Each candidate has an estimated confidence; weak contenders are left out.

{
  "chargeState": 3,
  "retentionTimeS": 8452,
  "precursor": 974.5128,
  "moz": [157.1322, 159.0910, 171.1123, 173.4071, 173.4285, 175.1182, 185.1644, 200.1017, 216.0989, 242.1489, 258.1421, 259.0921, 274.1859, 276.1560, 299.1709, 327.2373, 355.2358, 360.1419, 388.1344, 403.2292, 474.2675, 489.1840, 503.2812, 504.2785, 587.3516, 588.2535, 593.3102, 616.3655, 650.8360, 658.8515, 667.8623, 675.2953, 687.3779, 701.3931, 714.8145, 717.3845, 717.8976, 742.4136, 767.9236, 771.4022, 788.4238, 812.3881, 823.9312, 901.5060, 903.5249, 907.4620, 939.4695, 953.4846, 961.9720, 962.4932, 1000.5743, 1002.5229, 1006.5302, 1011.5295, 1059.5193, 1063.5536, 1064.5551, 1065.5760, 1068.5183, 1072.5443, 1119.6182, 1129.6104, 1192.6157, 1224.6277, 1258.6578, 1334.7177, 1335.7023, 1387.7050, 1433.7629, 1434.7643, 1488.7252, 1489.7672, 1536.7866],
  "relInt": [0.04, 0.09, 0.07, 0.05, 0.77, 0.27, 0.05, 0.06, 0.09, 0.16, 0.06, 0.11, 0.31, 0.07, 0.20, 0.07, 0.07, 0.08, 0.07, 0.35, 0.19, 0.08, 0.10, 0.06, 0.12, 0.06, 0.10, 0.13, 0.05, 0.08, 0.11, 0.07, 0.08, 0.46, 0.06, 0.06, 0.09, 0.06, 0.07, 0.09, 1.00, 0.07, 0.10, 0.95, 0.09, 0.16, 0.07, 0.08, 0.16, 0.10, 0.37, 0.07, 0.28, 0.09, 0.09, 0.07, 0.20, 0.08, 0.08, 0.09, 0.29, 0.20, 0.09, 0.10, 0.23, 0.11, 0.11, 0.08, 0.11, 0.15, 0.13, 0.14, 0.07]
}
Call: VAQFFGKEVLSQVTEEEVISNLAEVR (confidence 99%)
Mods: none
Calculated monoisotopic mass: 2920.5182 Da
Mass error: -0.6 ppm
Bond coverage: 21 of 25
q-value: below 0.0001
Source protein: Galactokinase family protein (WMQ36_26675, A0ABV1DDU4)
Residues: 268-293
Species: Enterocloster hominis
Order not fixed by the main ion series: V1-A2, G6-K7, S11-Q12
Explained peaks: y1 (175.1182), y2 (274.1859), y3 (403.2292), y4 (474.2675), y5 (587.3516), y6 (701.3931), y7 (788.4238), y8 (901.5060), y9 (1000.5743), y10 (1129.6104), y11 (1258.6578), y12 (1387.7050), y19 2+ (1072.5443), b2 (171.1123), b3 (299.1709), b5 (593.3102), b8 (907.4620), b9 (1006.5302), b10 (1119.6182), b12 (1334.7177), b12 2+ (667.8623), b13 (1433.7629), b13 2+ (717.3845), b14 2+ (767.9236), b22 2+ (1224.6277), y7-NH3 (771.4022), y19-H2O 2+ (1063.5536), b12-H2O 2+ (658.8515), b15-NH3 2+ (823.9312), internal AQ (200.1017), internal SQ (216.0989), internal KE (258.1421), internal EE (259.0921), internal TEE (360.1419), internal EEE (388.1344), internal TEEE (489.1840), b13 iso1 (1434.7643)

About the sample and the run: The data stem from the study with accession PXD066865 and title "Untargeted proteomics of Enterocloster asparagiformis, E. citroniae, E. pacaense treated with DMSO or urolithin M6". The peptides come from proteins digested with trypsin. The instrument was Orbitrap Fusion.